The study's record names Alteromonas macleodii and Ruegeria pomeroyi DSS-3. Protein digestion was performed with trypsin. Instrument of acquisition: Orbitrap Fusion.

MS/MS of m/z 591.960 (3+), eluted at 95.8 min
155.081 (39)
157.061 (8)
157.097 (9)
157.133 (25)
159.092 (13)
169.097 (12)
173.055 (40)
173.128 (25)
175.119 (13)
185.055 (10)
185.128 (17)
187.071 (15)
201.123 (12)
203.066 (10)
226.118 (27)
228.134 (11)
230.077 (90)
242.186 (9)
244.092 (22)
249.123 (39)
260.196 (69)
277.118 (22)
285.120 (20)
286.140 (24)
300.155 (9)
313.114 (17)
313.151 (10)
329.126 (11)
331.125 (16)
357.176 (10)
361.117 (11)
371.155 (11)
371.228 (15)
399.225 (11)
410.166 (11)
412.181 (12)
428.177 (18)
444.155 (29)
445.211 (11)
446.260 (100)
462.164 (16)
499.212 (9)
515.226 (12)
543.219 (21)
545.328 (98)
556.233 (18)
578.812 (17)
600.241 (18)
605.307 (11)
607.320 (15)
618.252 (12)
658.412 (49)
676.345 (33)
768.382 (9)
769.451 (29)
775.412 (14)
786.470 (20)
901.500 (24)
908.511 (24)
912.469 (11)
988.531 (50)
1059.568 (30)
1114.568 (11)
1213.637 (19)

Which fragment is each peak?
260.20 -> y2; 446.26 -> y4; 545.33 -> y5; 658.41 -> y6; 786.47 -> y7; 901.50 -> y8; 988.53 -> y9; 1059.57 -> y10; 578.81 -> y11++; 1213.64 -> y12; 607.32 -> y12++; 173.06 -> b2; 230.08 -> b3; 361.12 -> b4; 462.16 -> b5; 618.25 -> b7; 242.19 -> y2-H2O; 371.23 -> y3-H2O; 769.45 -> y7-NH3; 444.16 -> b5-H2O; 543.22 -> b6-H2O; 600.24 -> b7-H2O; 155.08 -> internal-GP; 157.10 -> internal-VG; 169.10 -> internal-PA; 173.13 -> internal-TV-CO; 185.06 -> internal-SD-H2O; 187.07 -> internal-GE; 201.12 -> internal-TV; 203.07 -> internal-SD; 226.12 -> internal-GPA; 244.09 -> internal-DQ; 286.14 -> internal-VGE; 300.16 -> internal-GEL; 313.11 -> internal-SDQ-H2O; 313.15 -> internal-GPAS; 331.13 -> internal-SDQ; 357.18 -> internal-DQL; 371.16 -> internal-PASD; 399.23 -> internal-LVGE; 499.21 -> internal-PASDQ

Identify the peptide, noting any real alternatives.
{"DGGMTVGPASDQLVGELK": "secure"}
Likely co-fragmented peptide: LAINEWTGQHVTTHVAGEMLR (4+, m/z 591.55): 175.12 -> y1; 185.13 -> b2; 605.31 -> y5; 676.35 -> y6; 775.41 -> y7; 912.47 -> y8; 1114.57 -> y10